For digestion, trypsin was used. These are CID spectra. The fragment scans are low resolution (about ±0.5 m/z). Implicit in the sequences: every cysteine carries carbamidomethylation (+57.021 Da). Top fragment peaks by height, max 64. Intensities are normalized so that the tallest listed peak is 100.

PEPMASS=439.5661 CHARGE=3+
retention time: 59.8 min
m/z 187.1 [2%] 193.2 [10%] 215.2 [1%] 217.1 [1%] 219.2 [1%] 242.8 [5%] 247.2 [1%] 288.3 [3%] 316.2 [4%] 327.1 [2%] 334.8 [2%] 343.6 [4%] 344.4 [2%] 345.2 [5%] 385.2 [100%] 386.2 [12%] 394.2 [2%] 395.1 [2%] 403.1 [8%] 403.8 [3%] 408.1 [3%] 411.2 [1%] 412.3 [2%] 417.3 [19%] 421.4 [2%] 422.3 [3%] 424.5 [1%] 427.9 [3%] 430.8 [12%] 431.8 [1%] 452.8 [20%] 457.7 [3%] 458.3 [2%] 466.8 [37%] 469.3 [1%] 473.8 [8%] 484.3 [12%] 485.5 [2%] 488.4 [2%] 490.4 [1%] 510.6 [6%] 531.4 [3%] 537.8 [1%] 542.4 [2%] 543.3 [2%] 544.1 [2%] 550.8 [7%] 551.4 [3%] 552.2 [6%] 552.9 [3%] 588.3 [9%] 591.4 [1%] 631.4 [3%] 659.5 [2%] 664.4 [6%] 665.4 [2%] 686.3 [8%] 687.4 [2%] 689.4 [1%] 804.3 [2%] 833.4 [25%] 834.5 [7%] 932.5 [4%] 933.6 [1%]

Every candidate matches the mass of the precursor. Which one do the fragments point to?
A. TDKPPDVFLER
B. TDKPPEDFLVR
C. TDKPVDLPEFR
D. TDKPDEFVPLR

Best fit: D

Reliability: 0.99
Fragment assignments:
288.3	y2
385.2	y3
193.2	y3++
484.3	y4
242.8	y4++
631.4	y5
316.2	y5++
550.8	y9++
345.2	b3
686.3	b6
833.4	b7
417.3	b7++
932.5	b8
466.8	b8++
327.1	b3-H2O
386.2	y3 iso1
485.5	y4 iso1
687.4	b6 iso1
834.5	b7 iso1
933.6	b8 iso1